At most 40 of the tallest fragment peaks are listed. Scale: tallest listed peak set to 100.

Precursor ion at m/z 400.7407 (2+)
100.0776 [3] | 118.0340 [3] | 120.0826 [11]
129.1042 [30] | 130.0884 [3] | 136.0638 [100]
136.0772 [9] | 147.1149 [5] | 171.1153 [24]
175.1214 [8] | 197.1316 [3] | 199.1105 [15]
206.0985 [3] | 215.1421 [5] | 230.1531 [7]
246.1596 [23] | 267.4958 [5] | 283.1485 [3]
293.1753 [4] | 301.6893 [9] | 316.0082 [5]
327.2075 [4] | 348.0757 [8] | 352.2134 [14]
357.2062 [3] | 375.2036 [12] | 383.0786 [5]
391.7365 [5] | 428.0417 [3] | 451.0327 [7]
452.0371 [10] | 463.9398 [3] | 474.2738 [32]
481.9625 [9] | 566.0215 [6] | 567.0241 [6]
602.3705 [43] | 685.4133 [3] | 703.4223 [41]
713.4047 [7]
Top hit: PTKVEAR
Match confidence: firm, 99%
Lower-ranked matches: n/a
Modifications: none
Monoisotopic mass: 799.4552 Da
Error: +14.5 ppm
Intensity explained: 49%
Bond coverage: 6 of 6
From protein: UDP-glucose 4-epimerase (galE, A0AAW8RCQ2)
Location: 275-281
Taxon: Carnobacterium divergens
Measured neutral mass: 799.467 Da
Cleavage: one end was not made by the enzyme
Order not shown by the fragments: none
Peak identities: y1 = 175.1214, y2 = 246.1596, y3 = 375.2036, y4 = 474.2738, y5 = 602.3705, y5++ = 301.6893, y6 = 703.4223, y6++ = 352.2134, b2 = 199.1105, b3 = 327.2075, y5-NH3++ = 293.1753, y6-H2O = 685.4133, a2 = 171.1153, precursor-H2O++ = 391.7365, internal-TK = 230.1531

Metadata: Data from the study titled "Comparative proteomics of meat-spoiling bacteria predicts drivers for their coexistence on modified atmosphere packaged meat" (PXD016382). Cleavage enzyme: trypsin. Acquired on Q Exactive HF-X with HCD.